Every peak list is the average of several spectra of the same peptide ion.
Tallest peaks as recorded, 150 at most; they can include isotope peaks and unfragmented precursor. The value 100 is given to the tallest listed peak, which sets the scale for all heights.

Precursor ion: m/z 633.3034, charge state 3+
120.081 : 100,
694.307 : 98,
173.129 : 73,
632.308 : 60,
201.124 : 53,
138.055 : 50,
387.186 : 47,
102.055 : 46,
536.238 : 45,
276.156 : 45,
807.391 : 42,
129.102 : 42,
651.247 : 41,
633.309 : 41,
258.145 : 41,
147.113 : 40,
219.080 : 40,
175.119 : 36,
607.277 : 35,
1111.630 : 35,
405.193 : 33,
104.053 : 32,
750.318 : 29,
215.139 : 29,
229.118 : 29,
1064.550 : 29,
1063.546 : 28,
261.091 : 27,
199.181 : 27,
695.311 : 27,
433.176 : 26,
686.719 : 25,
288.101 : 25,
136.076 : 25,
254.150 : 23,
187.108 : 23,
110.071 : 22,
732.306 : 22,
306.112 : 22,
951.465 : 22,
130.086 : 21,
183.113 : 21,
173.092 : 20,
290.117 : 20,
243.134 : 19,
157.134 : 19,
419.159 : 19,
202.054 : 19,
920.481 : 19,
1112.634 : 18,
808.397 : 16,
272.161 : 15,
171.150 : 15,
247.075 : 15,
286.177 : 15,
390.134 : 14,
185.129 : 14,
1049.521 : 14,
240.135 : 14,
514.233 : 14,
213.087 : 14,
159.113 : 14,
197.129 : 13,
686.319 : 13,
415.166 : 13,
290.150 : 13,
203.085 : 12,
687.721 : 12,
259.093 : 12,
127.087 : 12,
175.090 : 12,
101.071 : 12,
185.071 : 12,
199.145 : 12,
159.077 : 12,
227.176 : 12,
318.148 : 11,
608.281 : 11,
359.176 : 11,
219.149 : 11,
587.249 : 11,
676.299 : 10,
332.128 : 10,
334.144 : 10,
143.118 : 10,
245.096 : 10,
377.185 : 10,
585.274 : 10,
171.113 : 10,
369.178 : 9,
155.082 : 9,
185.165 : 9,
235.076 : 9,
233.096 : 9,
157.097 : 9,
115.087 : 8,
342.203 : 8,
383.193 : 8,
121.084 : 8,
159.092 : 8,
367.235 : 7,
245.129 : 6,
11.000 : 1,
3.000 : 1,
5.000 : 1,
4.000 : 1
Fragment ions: 102.055 immonium E | 104.053 immonium M | 129.102 y1-H2O+ | 130.086 y1-NH3+ | 147.113 y1+ | 155.082 b2-CH4SO+ | 219.080 b2+ | 254.150 internal ISA-H2O | 258.145 y2-H2O+ | 272.161 internal ISA | 276.156 y2+ | 288.101 b3-H2O+ | 290.117 internal SAM | 306.112 b3+ | 318.148 internal SVM | 332.128 internal AME | 334.144 internal M[Oxidation]SV | 342.203 internal VEL | 387.186 y3-H2O+ | 390.134 internal MEE | 419.159 internal SAME | 433.176 internal SVMD | 587.249 b6-CH4SO+ | 607.277 y5+ | 608.281 y5+ iso1 | 633.309 p+++ | 651.247 b6+ | 676.299 y6-H2O+ | 686.319 b7-CH4SO+ | 694.307 y6+ | 695.311 y6+ iso1 | 732.306 b7-H2O+ | 750.318 b7+ | 807.391 y7+ | 808.397 y7+ iso1 | 920.481 y8+ | 1049.521 y9+
Best candidate: AM[Oxidation]SVMDVVELISAMEEK
Confidence in the match: 95%
Mods: oxidation on M2; Monoisotopic mass: 1896.8883 Da; Explained intensity: 43%; Residues the ladder does not order: A1-M2, V4-D6, A13-E15

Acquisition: Species of origin: Escherichia coli. The experiment used HCD for fragmentation.